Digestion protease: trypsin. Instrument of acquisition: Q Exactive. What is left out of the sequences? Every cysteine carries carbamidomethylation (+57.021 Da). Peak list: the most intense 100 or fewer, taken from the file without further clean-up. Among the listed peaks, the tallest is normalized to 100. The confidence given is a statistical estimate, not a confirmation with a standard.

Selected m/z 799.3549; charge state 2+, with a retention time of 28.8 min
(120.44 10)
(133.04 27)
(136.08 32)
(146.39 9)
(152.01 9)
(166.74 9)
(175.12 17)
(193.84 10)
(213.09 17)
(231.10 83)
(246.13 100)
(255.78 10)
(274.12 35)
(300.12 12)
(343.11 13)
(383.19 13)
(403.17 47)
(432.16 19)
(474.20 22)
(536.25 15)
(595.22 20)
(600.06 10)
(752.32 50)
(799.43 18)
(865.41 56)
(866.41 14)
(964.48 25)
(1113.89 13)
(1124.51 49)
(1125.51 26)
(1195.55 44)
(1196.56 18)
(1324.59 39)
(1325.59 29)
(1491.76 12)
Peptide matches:
#1 CLEACVISEETMR, probability 99%
Elemental formula: C63H108N18O24S3
Calculated mass: 1596.6946 Da
Mass error: +0.4 ppm
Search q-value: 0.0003
Measured neutral mass: 1596.695 Da
Stretches of unproven order: C1-L2, S8-E9, E10-M12
Matched peaks: 175.12 [y1], 536.25 [y4], 752.32 [y6], 865.41 [y7], 964.48 [y8], 1124.51 [y9], 1195.55 [y10], 1324.59 [y11], 274.12 [b2], 403.17 [b3], 474.20 [b4], 133.04 [a1], 246.13 [a2], 213.09 [int ET-H2O], 231.10 [int ET], 866.41 [y7+i], 1125.51 [y9+i], 1196.56 [y10+i], 1325.59 [y11+i]